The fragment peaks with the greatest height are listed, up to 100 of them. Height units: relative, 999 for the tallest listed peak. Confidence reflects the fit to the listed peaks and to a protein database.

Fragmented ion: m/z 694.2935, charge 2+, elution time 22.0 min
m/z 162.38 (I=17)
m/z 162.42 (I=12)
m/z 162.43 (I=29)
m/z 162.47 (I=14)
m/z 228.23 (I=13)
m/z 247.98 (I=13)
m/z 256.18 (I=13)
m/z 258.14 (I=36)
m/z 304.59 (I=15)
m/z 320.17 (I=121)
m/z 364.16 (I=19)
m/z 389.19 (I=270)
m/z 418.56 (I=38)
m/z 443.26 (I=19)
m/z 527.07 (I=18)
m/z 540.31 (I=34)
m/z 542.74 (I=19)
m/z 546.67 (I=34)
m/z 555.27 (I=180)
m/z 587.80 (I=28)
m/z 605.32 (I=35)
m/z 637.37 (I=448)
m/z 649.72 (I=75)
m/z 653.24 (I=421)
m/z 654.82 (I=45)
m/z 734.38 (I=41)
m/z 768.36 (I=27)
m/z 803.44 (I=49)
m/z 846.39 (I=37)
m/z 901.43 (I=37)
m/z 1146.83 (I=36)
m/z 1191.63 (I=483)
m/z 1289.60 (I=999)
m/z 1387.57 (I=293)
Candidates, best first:
1. RYS[Phospho]PS[Phospho]PPPAQK: 0.99
Formula: C55H88N16O22P2 | Calculated mass: 1386.5734 Da | Error: -0.7 ppm | Bonds covered: 5 of 10 | Order not shown by the fragments: R1-Y2, P4-S5, P8-K11
Peaks accounted for: 443.26 (y4), 540.31 (y5), 637.37 (y6), 901.43 (y8), 320.17 (b2), 258.14 (y2-NH3), 803.44 (y8-H3PO4), 389.19 (b3-H3PO4), 653.24 (b5-H3PO4)

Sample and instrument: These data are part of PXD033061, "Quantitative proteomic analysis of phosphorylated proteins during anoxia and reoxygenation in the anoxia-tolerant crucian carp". The specimen is from Carassius carassius. Recorded for this sample: material: brain; extract: phosphopeptides (TiO2 enrichment). Protease for the digest: trypsin. Run on Q Exactive.